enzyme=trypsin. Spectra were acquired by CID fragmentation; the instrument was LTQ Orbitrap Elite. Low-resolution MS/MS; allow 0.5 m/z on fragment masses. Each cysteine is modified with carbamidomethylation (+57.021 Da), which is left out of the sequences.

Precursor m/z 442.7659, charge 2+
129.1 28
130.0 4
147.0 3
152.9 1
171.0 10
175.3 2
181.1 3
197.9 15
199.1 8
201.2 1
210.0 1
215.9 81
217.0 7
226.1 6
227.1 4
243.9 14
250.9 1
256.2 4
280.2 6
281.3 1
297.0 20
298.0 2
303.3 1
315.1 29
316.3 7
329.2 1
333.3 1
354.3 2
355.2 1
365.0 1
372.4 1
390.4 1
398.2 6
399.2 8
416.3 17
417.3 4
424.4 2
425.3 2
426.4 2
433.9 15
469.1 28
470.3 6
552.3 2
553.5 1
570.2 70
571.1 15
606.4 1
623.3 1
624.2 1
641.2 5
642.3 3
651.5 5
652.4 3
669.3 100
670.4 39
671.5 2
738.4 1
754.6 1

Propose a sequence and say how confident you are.
SKVTPQPK - very high, 99%

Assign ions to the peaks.
129.1 = y_1-H2O; 147.0 = y_1; 197.9 = b_2-H2O; 215.9 = b_2; 226.1 = y_2-H2O; 243.9 = y_2; 297.0 = b_3-H2O; 315.1 = b_3; 398.2 = b_4-H2O; 399.2 = y_7++ or b_4-NH3; 416.3 = b_4; 417.3 = b_4 iso1; 433.9 = precursor-H2O++; 469.1 = y_4; 470.3 = y_4 iso1; 570.2 = y_5; 571.1 = y_5 iso1; 641.2 = b_6; 669.3 = y_6; 670.4 = y_6 iso1

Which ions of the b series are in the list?
b2, b3, b4 and b6.

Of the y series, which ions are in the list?
y1, y2, y4, y5 and y6.